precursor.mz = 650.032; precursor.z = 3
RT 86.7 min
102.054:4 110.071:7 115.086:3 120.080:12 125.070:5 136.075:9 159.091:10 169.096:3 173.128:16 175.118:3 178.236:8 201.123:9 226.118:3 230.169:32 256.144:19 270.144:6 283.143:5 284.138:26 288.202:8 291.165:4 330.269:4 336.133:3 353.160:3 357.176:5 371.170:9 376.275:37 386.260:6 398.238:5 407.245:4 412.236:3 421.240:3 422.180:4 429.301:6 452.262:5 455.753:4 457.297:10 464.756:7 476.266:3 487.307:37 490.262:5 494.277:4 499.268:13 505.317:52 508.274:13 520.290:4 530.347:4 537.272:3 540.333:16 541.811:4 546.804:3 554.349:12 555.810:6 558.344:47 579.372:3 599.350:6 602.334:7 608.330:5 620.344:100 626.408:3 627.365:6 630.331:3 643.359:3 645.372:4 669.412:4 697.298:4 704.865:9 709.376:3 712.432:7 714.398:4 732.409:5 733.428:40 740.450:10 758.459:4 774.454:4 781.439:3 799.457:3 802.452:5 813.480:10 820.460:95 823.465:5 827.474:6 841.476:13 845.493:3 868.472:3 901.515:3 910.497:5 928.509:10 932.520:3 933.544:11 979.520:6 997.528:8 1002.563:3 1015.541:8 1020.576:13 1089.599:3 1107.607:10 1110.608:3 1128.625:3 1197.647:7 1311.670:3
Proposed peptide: EK(+229.16)APWSSLSIDEK(+229.16)
Certainty: high, 99%
Other candidates: none in contention
Explained intensity: 74%
Source protein: Cytochrome c oxidase subunit 4 (COX4I1, A0ABI7WGZ5)
Protein positions: 75-87
Taxon: Felis catus
Fragment assignments: 376.275 y1 | 505.317 y2 | 620.344 y3 | 733.428 y4 | 820.460 y5 | 933.544 y6 | 1020.576 y7 | 1107.607 y8 | 487.307 b2 | 558.344 b3 | 841.476 b5 | 421.240 b5(2+) | 928.509 b6 | 464.756 b6(2+) | 1015.541 b7 | 508.274 b7(2+) | 1128.625 b8 | 608.330 b9(2+) | 602.334 y3-H2O | 802.452 y5-H2O | 1002.563 y7-H2O | 1089.599 y8-H2O | 901.515 y12-NH3(2+) | 540.333 b3-H2O | 823.465 b5-H2O | 412.236 b5-H2O(2+) | 910.497 b6-H2O | 455.753 b6-H2O(2+) | 997.528 b7-H2O | 499.268 b7-H2O(2+) | 1110.608 b8-H2O | 555.810 b8-H2O(2+) | 1197.647 b9-H2O | 102.054 a1 | 530.347 a3 | 813.480 a5 | 169.096 internal AP | 173.128 internal SL-CO | 201.123 internal SL | 256.144 internal PW-CO | 284.138 internal PW | 353.160 internal PWS-H2O | 371.170 internal PWS | 429.301 internal K(+229.16)A | 712.432 internal K(+229.16)APW | 159.091 immonium W | 230.169 tag ion

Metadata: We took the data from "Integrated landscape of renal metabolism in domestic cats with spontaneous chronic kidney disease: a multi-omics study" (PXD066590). Species: Felis catus. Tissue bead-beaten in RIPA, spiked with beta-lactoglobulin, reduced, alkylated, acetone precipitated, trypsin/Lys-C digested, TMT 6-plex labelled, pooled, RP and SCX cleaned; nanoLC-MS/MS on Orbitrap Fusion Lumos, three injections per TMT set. Recorded for this sample: material: kidney medulla. The proteins underwent trypsin digestion. Acquired on Orbitrap Fusion Lumos.